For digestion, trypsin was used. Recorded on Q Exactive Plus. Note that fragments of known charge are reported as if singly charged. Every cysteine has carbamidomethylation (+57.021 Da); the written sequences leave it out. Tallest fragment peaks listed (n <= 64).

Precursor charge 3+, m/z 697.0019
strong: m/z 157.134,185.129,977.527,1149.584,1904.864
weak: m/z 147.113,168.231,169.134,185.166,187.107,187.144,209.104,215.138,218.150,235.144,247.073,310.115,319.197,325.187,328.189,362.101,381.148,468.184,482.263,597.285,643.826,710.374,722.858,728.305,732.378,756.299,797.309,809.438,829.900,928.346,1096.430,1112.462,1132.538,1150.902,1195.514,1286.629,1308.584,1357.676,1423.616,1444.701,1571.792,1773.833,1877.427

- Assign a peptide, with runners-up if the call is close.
  AIMDDVSAHGDPAVIDYTAK 0.99

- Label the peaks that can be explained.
  - 147.113: y1+
- 157.134: a2+
- 185.129: b2+
- 187.107: int. VS
- 209.104: int. AH
- 218.150: y2+
- 247.073: int. MD
- 310.115: int. HGD
- 319.197: y3+
- 328.189: int. VID
- 362.101: int. MDD
- 482.263: y4+
- 597.285: y5+
- 643.826: y12++
- 710.374: y6+
- 722.858: y14++
- 809.438: y7+
- 829.900: y16++
- 977.527: y9+
- 1112.462: b11+
- 1132.538: y11-NH3+
- 1149.584: y11+
- 1286.629: y12+
- 1357.676: y13+
- 1444.701: y14+
- 1773.833: y17+
- 1904.864: y18+

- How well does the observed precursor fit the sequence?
  Referenced to the computed m/z of 697.0017, the error is +0.2 ppm.

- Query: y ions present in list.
  y1, y2, y3, y4, y5, y6, y7, y9, y11, y12, y13, y14, y16, y17 and y18.